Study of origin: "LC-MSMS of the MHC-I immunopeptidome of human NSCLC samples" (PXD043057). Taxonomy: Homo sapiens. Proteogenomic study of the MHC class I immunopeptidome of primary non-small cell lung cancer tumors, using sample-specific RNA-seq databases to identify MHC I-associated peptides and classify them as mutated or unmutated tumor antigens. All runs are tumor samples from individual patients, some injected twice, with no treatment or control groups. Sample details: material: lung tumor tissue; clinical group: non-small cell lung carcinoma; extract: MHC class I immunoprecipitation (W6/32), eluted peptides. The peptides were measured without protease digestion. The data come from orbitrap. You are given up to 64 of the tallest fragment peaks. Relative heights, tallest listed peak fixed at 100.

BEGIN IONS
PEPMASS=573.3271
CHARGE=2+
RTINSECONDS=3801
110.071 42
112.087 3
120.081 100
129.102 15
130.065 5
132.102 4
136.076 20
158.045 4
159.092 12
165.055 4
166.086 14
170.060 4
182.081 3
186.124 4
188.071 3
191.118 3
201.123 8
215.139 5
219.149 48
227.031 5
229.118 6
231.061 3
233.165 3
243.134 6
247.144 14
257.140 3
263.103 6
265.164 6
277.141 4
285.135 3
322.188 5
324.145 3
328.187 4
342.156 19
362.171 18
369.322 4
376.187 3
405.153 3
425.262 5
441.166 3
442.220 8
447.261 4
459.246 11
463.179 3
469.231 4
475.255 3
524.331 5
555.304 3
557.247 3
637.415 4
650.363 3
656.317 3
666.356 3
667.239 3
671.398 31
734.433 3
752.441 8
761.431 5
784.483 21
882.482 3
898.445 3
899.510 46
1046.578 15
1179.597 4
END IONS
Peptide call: VFDIVIHRF
Confidence: secure
Formula: C56H84N14O12
Error: +0.3 ppm
Measured neutral mass: 1144.640 Da
What each peak is: imm. H 110.071, imm. R-NH3 112.087, imm. F 120.081, y1+ 166.086, int. DI-CO 201.123, a2+ 219.149, int. DI 229.118, b2+ 247.144, int. FD 263.103, y2+ 322.188, int. DIV 328.187, b3+ 362.171, int. FDI 376.187, y3-NH3+ 442.220, a4+ 447.261, y3+ 459.246, b4+ 475.255, y4-NH3+ 555.304, y5+ 671.398, y6+ 784.483, y7-NH3+ 882.482, y7+ 899.510, y8+ 1046.578